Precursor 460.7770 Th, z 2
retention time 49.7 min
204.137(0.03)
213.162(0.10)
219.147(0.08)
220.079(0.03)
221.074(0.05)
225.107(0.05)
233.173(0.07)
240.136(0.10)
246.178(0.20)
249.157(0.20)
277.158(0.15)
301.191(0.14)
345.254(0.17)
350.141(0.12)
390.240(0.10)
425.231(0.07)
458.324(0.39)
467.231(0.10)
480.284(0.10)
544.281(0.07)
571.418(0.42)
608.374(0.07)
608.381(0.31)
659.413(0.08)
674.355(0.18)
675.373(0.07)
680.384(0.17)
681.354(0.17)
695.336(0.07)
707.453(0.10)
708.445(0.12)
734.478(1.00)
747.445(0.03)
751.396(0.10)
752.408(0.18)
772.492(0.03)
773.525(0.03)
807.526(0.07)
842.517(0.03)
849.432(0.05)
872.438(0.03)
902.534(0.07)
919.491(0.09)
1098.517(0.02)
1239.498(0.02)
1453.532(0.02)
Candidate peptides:
#1 GEYILVVK	90%
Monoisotopic mass: 919.5379 Da | Share of listed intensity explained: 35% | Backbone bonds with an ion: 4 of 7
Peak identities: 246.178 [y2], 345.254 [y3], 571.418 [y5], 734.478 [y6], 350.141 [b3], 675.373 [b6], 390.240 [internal YIL]

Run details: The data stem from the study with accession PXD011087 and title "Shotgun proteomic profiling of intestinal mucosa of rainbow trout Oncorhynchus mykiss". The sample derives from Oncorhynchus mykiss. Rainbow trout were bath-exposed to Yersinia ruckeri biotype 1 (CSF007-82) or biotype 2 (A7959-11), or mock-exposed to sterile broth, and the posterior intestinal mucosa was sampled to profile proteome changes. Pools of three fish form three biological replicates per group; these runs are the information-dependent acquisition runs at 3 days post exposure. The sample: material: posterior intestinal mucosa; treatment: mock exposure (sterile tryptic soya broth); time: 3 days post exposure; extract: FASP tryptic digest. Digestion protease: trypsin. MS used: TripleTOF 5600.